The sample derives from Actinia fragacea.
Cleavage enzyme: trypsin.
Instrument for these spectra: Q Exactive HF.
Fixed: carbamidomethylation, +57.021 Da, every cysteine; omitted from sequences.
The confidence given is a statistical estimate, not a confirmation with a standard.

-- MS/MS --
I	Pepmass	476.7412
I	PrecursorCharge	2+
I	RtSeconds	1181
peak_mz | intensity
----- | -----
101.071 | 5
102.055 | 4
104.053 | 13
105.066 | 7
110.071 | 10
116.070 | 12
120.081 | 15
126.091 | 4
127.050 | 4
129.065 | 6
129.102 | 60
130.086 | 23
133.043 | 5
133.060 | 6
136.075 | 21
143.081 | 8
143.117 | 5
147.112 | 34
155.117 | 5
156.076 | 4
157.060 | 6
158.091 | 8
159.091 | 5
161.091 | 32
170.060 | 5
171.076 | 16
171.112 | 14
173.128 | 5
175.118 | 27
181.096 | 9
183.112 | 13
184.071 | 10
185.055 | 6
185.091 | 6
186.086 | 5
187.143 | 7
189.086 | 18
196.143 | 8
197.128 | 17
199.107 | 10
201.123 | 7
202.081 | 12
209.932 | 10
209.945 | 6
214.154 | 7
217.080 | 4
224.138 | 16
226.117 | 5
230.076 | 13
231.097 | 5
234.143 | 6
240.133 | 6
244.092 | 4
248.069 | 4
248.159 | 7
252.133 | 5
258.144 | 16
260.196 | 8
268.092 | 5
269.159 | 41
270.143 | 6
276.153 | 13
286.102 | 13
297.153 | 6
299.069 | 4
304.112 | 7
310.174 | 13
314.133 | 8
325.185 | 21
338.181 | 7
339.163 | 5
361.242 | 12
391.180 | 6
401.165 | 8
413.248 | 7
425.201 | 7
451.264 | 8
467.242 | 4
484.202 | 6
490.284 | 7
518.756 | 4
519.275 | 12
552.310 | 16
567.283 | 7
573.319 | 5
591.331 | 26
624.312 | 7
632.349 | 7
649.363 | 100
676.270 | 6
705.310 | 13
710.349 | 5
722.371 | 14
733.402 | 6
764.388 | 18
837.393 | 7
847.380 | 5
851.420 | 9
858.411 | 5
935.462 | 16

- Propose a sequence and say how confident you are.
  TSDPTLYR 0.99

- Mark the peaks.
  175.118: y(1)+
338.181: y(2)+
451.264: y(3)+
552.310: y(4)+
649.363: y(5)+
325.185: y(5)++
764.388: y(6)+
851.420: y(7)+
189.086: b(2)+
304.112: b(3)+
401.165: b(4)+
158.091: y(1)-NH3+
171.076: b(2)-H2O+
286.102: b(3)-H2O+
484.202: b(5)-H2O+
161.091: a(2)+
314.133: internal DPT
136.075: Y immonium

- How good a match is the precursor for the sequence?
  Taking 476.7404 as the calculated m/z, the error equals +1.8 ppm.

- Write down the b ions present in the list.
  b2, b3 and b4.

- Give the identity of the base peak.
  mz=649.363; ion=y(5)+; description=the last 5 residues (PTLYR), charge 1+

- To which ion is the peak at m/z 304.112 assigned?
  At m/z 304.112 the ion is b(3)+, which denotes the first 3 residues (TSD), charge 1+.